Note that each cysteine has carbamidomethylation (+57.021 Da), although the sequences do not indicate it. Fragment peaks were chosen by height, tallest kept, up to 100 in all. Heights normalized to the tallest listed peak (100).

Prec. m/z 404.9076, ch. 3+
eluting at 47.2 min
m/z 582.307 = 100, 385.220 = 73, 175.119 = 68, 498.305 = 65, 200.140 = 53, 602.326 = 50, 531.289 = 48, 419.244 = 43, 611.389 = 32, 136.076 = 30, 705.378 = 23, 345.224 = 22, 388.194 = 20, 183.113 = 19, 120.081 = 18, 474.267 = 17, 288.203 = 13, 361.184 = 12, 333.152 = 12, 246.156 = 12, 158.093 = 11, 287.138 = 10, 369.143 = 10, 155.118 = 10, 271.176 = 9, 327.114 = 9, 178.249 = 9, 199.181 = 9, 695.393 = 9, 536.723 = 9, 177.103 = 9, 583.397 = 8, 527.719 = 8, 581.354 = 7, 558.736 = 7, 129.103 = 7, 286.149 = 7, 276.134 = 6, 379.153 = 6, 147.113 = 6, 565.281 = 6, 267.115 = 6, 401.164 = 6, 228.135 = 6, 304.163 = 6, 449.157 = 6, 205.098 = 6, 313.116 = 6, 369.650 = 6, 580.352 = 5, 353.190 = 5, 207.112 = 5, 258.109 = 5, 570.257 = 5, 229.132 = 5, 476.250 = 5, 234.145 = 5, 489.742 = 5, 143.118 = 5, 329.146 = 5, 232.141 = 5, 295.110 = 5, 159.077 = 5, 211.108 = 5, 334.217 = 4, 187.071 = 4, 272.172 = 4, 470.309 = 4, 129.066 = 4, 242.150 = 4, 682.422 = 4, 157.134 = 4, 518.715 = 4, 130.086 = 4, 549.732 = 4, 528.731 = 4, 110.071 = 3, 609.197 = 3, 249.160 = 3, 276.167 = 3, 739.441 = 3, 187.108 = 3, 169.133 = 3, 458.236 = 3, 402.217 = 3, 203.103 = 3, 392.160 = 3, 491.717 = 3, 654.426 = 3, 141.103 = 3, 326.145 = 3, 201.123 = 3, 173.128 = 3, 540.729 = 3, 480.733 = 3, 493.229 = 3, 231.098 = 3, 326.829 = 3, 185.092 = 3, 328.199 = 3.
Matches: {"RLDILAGEVAR": "99%"}
Mods: none; Elemental formula: C52H93N17O16; Calculated monoisotopic mass: 1211.6986 Da; Backbone bonds with an ion: 8 of 10; Neutral mass: 1211.701 Da; Residues the ladder does not order: R1-D3
Peak annotations:
- b3, 385.220
- y1, 175.119
- b4, 498.305
- y6, 602.326
- y5, 531.289
- b5, 611.389
- y3, 345.224
- y4, 474.267
- y2, 246.156
- y1-NH3, 158.093
- a5, 583.397
- internal AGE, 258.109
- y2-NH3, 229.132
- a4, 470.309
- internal LAG, 242.150
- b6, 682.422
- b7, 739.441
- a6, 654.426
- y3-NH3, 328.199

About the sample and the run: The sample analysed here came from Moorella thermoacetica ATCC 39073. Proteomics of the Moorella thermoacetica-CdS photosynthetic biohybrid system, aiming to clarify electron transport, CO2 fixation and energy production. The sample: strain: ATCC 39073. Digested with trypsin. Instrument and fragmentation method: Orbitrap Fusion Lumos, HCD.